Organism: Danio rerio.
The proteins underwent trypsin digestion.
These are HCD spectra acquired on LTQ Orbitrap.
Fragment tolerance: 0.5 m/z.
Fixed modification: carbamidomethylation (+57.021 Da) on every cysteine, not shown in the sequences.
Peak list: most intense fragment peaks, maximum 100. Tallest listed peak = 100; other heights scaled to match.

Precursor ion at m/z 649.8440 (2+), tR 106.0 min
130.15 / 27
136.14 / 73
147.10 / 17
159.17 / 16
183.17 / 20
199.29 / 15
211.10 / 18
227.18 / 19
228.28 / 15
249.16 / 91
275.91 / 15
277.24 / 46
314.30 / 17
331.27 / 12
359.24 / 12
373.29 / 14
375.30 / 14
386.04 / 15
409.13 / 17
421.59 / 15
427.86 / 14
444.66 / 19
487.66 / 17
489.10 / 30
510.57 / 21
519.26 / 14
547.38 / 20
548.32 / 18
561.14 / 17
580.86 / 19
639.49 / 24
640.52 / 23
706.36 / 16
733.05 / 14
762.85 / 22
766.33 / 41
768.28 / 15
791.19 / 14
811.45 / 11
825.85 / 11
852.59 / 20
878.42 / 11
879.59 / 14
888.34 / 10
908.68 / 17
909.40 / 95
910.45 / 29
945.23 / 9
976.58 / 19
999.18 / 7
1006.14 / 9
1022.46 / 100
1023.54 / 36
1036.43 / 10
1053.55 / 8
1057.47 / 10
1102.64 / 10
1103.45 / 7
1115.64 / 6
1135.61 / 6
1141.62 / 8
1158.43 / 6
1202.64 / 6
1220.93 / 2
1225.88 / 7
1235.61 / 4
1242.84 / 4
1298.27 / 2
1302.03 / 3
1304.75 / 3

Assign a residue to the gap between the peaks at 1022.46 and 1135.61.
The gap amounts to 113.15; the matching residue is leucine or isoleucine (L/I) at residue mass 113.08.

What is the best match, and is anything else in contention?
YLLGGFECLVK (99%)

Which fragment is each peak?
147.10  y(1)
359.24  y(3)
519.26  y(4)
852.59  y(7)
909.40  y(8)
1022.46  y(9)
1135.61  y(10)
277.24  b(2)
1053.55  b(9)
130.15  y(1)-NH3
249.16  a(2)
910.45  y(8) iso1
1023.54  y(9) iso1

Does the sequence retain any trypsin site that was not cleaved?
There are none.

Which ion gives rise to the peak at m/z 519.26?
The ion observed at m/z 519.26 is y(4). It represents the last 4 residues (CLVK), charge 1+.